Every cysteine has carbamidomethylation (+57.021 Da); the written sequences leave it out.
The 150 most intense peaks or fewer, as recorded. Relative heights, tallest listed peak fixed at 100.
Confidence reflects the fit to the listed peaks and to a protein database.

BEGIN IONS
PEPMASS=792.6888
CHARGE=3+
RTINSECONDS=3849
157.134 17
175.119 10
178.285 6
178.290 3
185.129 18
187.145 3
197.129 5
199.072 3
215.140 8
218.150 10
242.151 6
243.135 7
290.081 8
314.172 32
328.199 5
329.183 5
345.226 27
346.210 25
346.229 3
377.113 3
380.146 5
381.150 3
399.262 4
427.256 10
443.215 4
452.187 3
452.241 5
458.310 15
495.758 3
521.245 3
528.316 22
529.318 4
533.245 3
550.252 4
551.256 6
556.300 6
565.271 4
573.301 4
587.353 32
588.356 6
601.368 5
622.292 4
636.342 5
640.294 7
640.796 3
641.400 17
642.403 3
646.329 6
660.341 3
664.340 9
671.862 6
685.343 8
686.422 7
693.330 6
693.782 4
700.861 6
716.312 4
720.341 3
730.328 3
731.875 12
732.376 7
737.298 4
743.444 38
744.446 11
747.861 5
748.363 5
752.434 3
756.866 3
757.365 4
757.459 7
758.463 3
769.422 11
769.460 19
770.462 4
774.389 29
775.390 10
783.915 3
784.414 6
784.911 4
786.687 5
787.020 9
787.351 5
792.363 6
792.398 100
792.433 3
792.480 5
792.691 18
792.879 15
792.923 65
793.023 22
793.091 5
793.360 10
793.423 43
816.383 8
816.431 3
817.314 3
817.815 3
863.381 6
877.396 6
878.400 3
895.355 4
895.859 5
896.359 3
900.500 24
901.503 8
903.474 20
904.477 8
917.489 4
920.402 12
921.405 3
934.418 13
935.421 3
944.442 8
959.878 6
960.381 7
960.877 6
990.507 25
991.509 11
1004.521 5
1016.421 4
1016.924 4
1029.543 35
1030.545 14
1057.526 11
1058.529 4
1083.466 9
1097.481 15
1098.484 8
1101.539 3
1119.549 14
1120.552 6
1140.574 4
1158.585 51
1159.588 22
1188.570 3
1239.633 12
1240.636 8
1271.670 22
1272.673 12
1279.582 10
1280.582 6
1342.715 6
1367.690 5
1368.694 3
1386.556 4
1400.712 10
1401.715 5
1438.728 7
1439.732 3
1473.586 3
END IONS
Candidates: no confident match

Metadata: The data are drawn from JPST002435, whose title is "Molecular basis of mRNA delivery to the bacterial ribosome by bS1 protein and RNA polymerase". Species of origin: Escherichia coli. Experimental condition: fraction: peptide SEC fraction 9. The peptides result from digestion with trypsin. Run on Orbitrap Fusion Lumos, fragmented with HCD.